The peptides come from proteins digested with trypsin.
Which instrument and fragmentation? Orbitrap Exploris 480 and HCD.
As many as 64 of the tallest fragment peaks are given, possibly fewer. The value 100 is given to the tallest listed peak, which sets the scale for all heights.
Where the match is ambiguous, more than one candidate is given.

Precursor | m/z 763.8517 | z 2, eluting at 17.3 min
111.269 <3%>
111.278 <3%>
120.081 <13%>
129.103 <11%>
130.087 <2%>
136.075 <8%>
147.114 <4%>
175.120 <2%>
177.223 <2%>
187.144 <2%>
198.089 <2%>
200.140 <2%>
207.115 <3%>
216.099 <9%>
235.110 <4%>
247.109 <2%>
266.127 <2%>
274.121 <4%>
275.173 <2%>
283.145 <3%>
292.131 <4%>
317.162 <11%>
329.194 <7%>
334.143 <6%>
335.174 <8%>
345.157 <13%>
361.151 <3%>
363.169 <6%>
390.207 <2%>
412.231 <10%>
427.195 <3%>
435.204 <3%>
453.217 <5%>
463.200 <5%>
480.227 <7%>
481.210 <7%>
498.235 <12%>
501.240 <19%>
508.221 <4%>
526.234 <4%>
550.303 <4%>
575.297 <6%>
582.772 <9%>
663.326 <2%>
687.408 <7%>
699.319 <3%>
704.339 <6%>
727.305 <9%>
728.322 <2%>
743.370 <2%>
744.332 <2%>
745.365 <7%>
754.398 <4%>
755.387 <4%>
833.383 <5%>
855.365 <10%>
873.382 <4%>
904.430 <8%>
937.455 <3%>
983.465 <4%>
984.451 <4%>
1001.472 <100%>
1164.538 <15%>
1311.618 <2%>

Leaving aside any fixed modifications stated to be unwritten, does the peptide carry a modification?
No modifications to list.

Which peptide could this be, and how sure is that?
AGSFYPAEEYHQK
Probability correct: 99%
Other contenders: nothing close

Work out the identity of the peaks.
  1001.472 y8
  501.240 y8(2+)
  1164.538 y9
  345.157 b4-H2O
  120.081 F immonium
  498.235 a5
  129.103 y1-H2O
  412.231 y3
  727.305 internal PAEEYH
  216.099 b3
  582.772 y9(2+)
  904.430 y7
  136.075 Y immonium
  335.174 a4
  363.169 b4
  704.339 y5
  575.297 y4
  833.383 y6
  508.221 b5-H2O
  235.110 internal SF
  984.451 y8-NH3
  983.465 y8-H2O
  292.131 internal GSF
  274.121 internal GSF-H2O
  147.114 y1
  526.234 b5
  207.115 internal SF-CO
  1311.618 y10
  275.173 y2
  198.089 b3-H2O
  266.127 internal HQ
  130.087 y1-NH3

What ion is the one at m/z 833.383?
Assignment for m/z 833.383: y6, i.e. the last 6 residues (EEYHQK), charge 1+.

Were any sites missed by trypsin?
Missed sites: 0.

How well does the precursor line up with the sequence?
The error is +3.3 ppm, given a calculated m/z of 763.8492.